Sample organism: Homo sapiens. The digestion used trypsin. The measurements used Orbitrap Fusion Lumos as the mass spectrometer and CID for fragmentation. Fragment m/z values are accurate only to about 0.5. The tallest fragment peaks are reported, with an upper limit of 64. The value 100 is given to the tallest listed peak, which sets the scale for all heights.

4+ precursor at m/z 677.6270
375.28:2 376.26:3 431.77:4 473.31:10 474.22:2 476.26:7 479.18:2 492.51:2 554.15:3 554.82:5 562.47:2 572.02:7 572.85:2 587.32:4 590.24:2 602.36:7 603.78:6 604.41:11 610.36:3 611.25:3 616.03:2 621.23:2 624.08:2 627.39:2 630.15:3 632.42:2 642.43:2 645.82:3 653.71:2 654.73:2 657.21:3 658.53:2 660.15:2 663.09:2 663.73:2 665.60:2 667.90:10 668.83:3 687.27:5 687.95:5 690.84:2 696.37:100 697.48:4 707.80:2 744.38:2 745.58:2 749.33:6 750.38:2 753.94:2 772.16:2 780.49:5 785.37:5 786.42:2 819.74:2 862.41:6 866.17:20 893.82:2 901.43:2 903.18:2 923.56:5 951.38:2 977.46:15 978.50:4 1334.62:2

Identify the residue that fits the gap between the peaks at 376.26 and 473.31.
Delta = 97.05; match: proline (P) (residue mass 97.05).

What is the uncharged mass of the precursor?
Neutral mass: 2706.479 Da; formula: (m/z − 1.00728) × 4.

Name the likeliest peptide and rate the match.
* (tmt)-EGFDALDPFIPILVSNYNPK(tmt), probability 99%

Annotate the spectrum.
376.26 = y1; 473.31 = y2; 587.32 = y3; 951.38 = y6; 476.26 = y6++; 866.17 = y13++; 923.56 = y14++; 749.33 = b5; 862.41 = b6; 977.46 = b7; 1334.62 = b10; 667.90 = b10++; 474.22 = y2 M+1; 978.50 = b7 M+1